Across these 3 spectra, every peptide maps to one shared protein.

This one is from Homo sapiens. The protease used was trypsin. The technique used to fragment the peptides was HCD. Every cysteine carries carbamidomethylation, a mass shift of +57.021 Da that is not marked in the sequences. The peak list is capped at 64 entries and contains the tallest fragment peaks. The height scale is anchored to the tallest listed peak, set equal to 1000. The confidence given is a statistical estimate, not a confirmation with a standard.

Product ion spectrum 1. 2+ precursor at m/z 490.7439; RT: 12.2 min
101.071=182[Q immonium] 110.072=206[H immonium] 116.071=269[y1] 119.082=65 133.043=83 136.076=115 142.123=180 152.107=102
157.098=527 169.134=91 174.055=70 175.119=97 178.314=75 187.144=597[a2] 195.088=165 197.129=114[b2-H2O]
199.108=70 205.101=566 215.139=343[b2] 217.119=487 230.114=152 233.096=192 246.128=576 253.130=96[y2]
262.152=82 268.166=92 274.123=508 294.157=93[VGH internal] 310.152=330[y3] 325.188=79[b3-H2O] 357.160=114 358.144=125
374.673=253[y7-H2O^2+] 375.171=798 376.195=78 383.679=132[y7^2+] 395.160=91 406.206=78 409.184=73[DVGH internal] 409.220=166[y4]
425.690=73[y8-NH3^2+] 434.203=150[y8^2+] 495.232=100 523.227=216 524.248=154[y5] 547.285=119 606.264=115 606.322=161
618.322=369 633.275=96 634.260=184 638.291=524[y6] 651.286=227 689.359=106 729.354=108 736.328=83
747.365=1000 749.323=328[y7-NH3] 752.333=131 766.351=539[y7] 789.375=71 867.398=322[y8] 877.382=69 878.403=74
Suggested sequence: LTQNDVGHP (prob. 0.99)

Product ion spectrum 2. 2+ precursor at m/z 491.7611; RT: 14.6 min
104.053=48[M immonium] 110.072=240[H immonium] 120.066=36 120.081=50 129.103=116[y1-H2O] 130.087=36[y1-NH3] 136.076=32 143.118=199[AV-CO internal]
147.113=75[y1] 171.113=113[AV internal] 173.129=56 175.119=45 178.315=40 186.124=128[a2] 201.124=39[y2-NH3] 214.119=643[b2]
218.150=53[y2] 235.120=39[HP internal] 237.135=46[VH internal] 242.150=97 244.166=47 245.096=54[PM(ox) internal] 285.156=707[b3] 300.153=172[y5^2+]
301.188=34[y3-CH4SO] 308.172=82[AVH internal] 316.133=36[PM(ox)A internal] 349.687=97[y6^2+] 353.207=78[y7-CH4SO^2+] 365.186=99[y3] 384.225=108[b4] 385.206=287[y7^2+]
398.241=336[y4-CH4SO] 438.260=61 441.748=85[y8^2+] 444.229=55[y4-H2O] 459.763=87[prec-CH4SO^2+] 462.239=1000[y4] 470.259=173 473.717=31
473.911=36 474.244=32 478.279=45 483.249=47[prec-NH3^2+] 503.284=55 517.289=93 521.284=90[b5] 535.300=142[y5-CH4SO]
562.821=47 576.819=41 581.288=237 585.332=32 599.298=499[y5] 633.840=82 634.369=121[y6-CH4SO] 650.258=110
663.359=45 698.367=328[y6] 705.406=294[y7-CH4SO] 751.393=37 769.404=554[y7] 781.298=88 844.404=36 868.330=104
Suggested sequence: (carb)-GIAVHPM(ox)AK (prob. 0.90)

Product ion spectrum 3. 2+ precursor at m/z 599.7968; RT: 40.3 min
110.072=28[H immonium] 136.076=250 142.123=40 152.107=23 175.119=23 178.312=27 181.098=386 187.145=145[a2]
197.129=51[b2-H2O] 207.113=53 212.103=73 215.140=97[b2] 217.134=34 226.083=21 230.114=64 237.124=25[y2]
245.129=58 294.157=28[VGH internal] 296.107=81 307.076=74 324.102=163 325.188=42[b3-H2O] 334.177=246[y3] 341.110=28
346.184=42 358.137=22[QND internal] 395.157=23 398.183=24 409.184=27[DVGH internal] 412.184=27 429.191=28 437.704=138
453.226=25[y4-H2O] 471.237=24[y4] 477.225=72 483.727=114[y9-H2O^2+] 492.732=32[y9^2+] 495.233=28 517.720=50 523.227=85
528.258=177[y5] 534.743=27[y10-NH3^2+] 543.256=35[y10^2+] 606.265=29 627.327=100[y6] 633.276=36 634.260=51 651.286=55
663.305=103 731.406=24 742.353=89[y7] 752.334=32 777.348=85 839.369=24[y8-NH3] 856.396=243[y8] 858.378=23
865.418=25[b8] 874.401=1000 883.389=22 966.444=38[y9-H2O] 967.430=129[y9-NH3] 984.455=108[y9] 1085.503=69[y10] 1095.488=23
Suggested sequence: LTQNDVGHPFA (prob. 0.99)

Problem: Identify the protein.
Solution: Pro-epidermal growth factor (EGF, P01133).

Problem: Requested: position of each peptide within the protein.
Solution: GIAVHPMAK (602-610), LTQNDVGHP (679-687), LTQNDVGHPFA (679-689).

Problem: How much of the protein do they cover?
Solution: Covered residues: 20/1207 (2%).